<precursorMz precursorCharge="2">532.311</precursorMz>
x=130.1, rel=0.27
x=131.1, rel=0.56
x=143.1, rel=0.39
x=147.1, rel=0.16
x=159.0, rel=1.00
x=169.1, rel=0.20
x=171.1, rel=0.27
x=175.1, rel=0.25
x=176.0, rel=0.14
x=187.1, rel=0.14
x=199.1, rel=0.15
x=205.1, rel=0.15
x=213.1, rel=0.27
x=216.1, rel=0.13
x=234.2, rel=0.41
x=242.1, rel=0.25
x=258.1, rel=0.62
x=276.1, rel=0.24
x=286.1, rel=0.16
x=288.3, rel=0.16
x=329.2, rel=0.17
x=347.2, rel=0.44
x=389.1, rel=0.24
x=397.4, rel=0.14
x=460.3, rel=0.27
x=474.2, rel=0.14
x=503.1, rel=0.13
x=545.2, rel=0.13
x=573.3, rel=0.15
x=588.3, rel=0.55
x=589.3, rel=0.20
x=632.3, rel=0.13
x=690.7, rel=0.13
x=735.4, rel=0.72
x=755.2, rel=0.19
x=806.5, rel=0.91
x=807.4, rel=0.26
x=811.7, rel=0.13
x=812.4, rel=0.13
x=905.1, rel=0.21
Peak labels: 147.1 [y1 +K] | 234.2 [y2 +S] | 347.2 [y3 +L] | 460.3 [y4 +L] | 588.3 [y6 +GA] | 735.4 [y7 +F] | 806.5 [y8 +A] | 159.0 [b2 +SA] | 258.1 [b3 +V] | 329.2 [b4 +A] | 130.1 [y1-NH3] | 216.1 [y2-H2O] | 812.4 [b9-H2O] | 131.1 [a2] | 589.3 [y6 13C] | 807.4 [y8 13C]
Proposed peptide: SAVAFGALLSK
Assignment confidence: high
Chemical formula: C49H82N12O14
Calculated mass: 1062.6073 Da
Explained intensity: 60%
Backbone bonds with an ion: 8 of 10
Protein match: 4-hydroxy-3-methylbut-2-en-1-yl diphosphate synthase (flavodoxin) (ispG, I7G6W8)
Location: 231-241
Taxon: Mycolicibacterium smegmatis
Order not shown by the fragments: S1-A2, G6-A7

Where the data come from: Origin (species): Mycolicibacterium smegmatis. Sample conditions: material: whole cells; medium: Middlebrook 7H9; time: mid-exponential phase (OD600 0.8); genotype: nagA deletion mutant. For digestion, trypsin was used. The experiment used Orbitrap Fusion as its mass spectrometer. Fragment masses are of low resolution, good to about 0.5 m/z.